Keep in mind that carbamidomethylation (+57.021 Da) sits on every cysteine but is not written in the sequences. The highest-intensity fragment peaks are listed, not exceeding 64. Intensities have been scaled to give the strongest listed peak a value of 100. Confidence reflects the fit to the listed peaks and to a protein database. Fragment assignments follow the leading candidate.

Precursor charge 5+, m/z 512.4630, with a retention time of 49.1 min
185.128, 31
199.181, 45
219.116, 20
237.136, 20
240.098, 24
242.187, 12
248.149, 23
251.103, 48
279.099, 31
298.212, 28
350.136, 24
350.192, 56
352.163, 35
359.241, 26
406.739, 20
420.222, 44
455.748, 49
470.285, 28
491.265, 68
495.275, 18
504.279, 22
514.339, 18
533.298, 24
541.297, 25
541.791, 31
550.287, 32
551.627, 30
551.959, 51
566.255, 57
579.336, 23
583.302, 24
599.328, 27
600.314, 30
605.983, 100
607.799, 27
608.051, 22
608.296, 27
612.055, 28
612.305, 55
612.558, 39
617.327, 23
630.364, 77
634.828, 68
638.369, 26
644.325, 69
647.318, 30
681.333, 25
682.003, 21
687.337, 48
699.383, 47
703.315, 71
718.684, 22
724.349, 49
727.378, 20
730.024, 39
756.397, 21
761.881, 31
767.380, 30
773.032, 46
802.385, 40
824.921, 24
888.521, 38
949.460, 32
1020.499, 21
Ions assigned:
359.241	y3 +IAR
617.327	y5 +EE
455.748	y7^2 +HR
491.265	y8^2 +A
541.791	y9^2 +T
634.828	y10^2 +W
551.627	y13^3 +IRD
605.983	y14^3 +Y
644.325	y15^3 +D
687.337	y16^3 +E
730.024	y17^3 +Q
773.032	y18^3 +E
242.187	b2 +IK
756.397	y6-17
761.881	y12-17^2
551.959	y13^3 iso1
Candidate sequences:
1. IKEQEDYIRDWTAHREEIAR: 99%
PTMs: none
Calculated monoisotopic mass: 2557.2673 Da
Precursor error: +4.4 ppm
Precursor neutral mass: 2557.279 Da
Stretches of unproven order: I1-K2, I8-D10, H14-R15, I18-R20

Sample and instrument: The origin of the sample is Homo sapiens. The sample: material: cultured colon cancer cells; method: Q Exactive LC-MS/MS. Proteins were subjected to digestion with trypsin. Dissociation method: HCD.